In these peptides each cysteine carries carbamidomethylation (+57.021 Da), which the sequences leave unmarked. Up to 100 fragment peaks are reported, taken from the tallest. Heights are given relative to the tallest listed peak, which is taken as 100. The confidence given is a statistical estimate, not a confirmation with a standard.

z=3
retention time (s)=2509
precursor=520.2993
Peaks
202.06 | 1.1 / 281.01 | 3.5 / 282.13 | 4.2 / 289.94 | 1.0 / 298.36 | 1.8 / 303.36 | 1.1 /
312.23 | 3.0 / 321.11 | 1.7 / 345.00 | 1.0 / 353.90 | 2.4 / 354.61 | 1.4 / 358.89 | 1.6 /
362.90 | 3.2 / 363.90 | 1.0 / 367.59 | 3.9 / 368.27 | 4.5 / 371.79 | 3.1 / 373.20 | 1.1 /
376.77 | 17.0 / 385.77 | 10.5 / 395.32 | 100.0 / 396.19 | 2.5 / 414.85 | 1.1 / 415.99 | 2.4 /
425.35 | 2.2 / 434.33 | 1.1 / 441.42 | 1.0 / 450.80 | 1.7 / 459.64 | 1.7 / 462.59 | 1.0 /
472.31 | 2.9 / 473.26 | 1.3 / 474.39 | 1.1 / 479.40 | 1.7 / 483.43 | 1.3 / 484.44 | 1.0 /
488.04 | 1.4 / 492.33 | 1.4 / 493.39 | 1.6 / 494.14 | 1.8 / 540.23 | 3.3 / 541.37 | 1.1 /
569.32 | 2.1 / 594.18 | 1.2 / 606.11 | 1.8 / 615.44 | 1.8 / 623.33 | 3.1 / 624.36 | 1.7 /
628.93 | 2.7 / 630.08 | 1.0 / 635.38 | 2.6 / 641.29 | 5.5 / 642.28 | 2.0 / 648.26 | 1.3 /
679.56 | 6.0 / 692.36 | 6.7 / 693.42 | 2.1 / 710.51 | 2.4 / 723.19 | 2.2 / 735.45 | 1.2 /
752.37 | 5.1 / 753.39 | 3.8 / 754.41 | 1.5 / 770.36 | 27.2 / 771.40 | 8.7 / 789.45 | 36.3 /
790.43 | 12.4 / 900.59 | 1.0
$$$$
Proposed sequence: NSKPITEPGYVIIK
Estimated confidence: 0.99
Modifications: none
Formula: C72H119N17O21
Calculated monoisotopic mass: 1557.8766 Da
Precursor mass error: -0.4 ppm
Matched intensity: 73%
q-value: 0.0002
From protein: C2 domain-containing protein (TCDM_11424, V5B4V3)
Position in protein: 776-789
Species: Trypanosoma cruzi
Residues whose order the peaks leave open: N1-S2, K3-I5, V11-K14
Identified fragments:
ion	m/z
b7-H2O++	376.77
b7++	385.77
y7++	395.32
y4+	472.31
b5+	540.23
b5+ 13C	541.37
b6-H2O+	623.33
b6-H2O+ 13C	624.36
y5+	635.38
b6+	641.29
b6+ 13C	642.28
y12++	679.56
y6+	692.36
y6+ 13C	693.42
b7-H2O+	752.37
b7+	770.36
b7+ 13C	771.40
y7+	789.45
y7+ 13C	790.43

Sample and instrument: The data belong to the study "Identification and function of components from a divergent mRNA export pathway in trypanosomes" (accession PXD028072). This one is from Trypanosoma cruzi Dm28c. Experimental condition: strain: Dm28c; genotype: wild type. For digestion, trypsin was used. These spectra were measured on LTQ Orbitrap XL ETD. The fragment scans are low resolution (about ±0.5 m/z).